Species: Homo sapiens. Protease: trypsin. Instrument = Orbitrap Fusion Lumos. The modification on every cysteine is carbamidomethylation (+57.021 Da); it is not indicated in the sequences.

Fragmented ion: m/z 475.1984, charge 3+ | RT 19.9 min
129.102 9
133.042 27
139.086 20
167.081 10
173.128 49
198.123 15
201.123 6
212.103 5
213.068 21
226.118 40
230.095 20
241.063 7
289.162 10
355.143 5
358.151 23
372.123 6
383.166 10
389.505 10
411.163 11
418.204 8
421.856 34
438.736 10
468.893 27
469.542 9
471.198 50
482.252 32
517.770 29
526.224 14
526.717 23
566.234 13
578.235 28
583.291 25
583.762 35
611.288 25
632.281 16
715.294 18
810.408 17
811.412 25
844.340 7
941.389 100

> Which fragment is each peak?
133.04 a1; 198.12 internal PQ-CO; 226.12 internal PQ; 230.10 a2; 289.16 y3; 355.14 b3; 358.15 y6++; 389.51 y10+++; 418.20 y4; 421.86 y11+++; 471.20 y8++; 526.22 y9-H2O++; 526.72 y9-NH3++; 578.24 y5; 632.28 y11++; 715.29 y6; 844.34 y7; 941.39 y8

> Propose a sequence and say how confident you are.
CPPQPEHCEGGR
Reliability: 99%